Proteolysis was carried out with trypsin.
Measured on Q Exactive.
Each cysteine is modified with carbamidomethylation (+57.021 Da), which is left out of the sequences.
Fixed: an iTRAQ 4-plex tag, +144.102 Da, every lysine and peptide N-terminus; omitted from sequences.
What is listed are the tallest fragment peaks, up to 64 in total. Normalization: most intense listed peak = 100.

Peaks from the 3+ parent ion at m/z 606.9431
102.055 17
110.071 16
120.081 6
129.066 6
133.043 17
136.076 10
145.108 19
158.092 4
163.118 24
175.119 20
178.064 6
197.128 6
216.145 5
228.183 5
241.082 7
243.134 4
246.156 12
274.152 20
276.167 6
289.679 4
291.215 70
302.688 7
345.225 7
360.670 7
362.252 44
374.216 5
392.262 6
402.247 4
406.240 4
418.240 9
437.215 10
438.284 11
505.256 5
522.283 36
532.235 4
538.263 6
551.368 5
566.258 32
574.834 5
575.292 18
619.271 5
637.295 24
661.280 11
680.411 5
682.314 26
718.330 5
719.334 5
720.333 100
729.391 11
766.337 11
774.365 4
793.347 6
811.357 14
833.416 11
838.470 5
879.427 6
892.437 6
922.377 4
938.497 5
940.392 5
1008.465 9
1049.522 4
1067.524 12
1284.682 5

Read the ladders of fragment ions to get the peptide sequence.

The 3+ precursor at m/z 606.9431 corresponds to a neutral mass of 1817.807 Da.

y-ion ladder, read starting at the C-terminus, from H2O plus a proton (19.018):
y1 291.215: +272.197 = K(+144.10)
y2 362.252: +71.037 = A
y3 522.283: +160.031 = C(+57.02)
y4 682.314: +160.031 = C(+57.02)
y5 811.357: +129.043 = E
y6 940.392: +129.035 = E
Taking the last y ion from MH+ leaves 878.42 = a stretch that the mass alone does not identify

b ladder from the N-terminus, baseline proton = 1.007:
b1 274.152: +273.145 = E with the terminal +144.10
b2 437.215: +163.063 = Y
b3 566.258: +129.043 = E
b4 637.295: +71.037 = A
b5 766.337: +129.042 = a gap consistent with E
b6 879.427: +113.090 = L/I
b7 1008.465: +129.038 = E

Putting the steps together: EYEA<129.042>LEECCAK. This is not a full sequence. L stands for leucine or isoleucine, which have the same mass.

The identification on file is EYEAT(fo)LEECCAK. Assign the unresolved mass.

- T(fo): calculated 129.043, observed 129.042
Calculated mass 1817.806 Da; observed 1817.807 Da.

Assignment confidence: probable, 85%
Peak annotations:
* 102.055 = immonium E
* 133.043 = immonium C(cam)
* 136.076 = immonium Y
* 145.108 = intact tag
* 243.134 = internal T(fo)L
* 246.156 = a1
* 274.152 = b1
* 291.215 = y1
* 345.225 = y2-NH3
* 362.252 = y2
* 437.215 = b2
* 505.256 = y3-NH3
* 522.283 = y3
* 538.263 = a3
* 566.258 = b3
* 637.295 = b4
* 682.314 = y4
* 766.337 = b5
* 793.347 = y5-H2O
* 811.357 = y5
* 879.427 = b6
* 940.392 = y6
* 1008.465 = b7